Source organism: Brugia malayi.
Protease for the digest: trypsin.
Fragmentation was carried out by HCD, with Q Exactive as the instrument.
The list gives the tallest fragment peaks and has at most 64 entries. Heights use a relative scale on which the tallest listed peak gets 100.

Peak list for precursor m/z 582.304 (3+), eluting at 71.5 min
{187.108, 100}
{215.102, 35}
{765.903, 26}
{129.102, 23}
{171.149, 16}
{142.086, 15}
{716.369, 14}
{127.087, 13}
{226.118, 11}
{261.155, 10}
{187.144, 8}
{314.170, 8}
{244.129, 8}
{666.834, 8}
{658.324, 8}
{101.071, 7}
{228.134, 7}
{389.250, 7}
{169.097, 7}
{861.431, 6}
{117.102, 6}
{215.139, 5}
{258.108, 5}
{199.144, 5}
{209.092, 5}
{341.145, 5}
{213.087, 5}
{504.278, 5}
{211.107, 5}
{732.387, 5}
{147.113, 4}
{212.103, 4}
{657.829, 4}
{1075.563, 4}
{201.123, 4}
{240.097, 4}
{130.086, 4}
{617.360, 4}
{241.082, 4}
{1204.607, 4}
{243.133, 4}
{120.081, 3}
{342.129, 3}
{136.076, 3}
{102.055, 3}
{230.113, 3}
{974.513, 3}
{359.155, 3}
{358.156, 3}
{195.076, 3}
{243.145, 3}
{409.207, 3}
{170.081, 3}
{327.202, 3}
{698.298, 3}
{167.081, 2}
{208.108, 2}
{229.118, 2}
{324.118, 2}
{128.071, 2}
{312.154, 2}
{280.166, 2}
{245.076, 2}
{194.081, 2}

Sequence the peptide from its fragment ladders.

Precursor: m/z 582.304; charge: 3+; neutral mass: 1743.890 Da.

Take water plus a proton (19.018) as the start and read the y series from the C-terminus:
y1 147.113: +128.095 = K
y2 261.155: +114.042 = N
y3 389.250: +128.095 = K
y4 504.278: +115.028 = D
y5 617.360: +113.082 = L/I
y6 732.387: +115.027 = D
y7 861.431: +129.044 = E
y8 974.513: +113.082 = L/I
y9 1075.563: +101.050 = T
y10 1204.607: +129.044 = E
Subtract the last y ion from the whole peptide (MH+): 540.29 = an unresolved gap

Start at 1.007 (a proton) and follow the b series from the N-terminus:
b2 215.102: +214.095 = a gap consistent with D + V
b3 314.170: +99.068 = V

Across the two ladders, b 314.170 to the complement of y 1204.607: 227.13 = a gap consistent with A + R, or L/I + N, or Q + V

That gives <gap 214.095>V<gap 227.13>ETLEDLDKNK; these steps do not settle the rest. L is written for L/I.

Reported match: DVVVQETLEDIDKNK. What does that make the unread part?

214.095 = DV (calculated 214.095)
227.13 = VQ (calculated 227.127)
Its calculated mass is 1743.889 Da, and the precursor gives 1743.890.

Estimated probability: 99%
What each peak is:
- imm. Q, 101.071
- imm. E, 102.055
- y1-H2O, 129.102
- y1-NH3, 130.086
- y1, 147.113
- internal VV-CO, 171.149
- a2, 187.108
- internal TL-CO, 187.144
- internal VV, 199.144
- internal DI-CO, 201.123
- b2, 215.102
- internal TL, 215.139
- internal VQ, 228.134
- internal DI, 229.118
- internal QE-CO, 230.113
- internal QE-H2O, 240.097
- internal LE, 243.133
- y2-H2O, 243.145
- y2-NH3, 244.129
- internal ED, 245.076
- internal QE, 258.108
- y2, 261.155
- b3, 314.170
- internal VVQ, 327.202
- internal QET-H2O, 341.145
- internal QET, 359.155
- y3, 389.250
- y4, 504.278
- y5, 617.360
- y11-H2O²⁺, 657.829
- y11-NH3²⁺, 658.324
- y11²⁺, 666.834
- y12²⁺, 716.369
- y6, 732.387
- y13²⁺, 765.903
- y7, 861.431
- y8, 974.513
- y9, 1075.563
- y10, 1204.607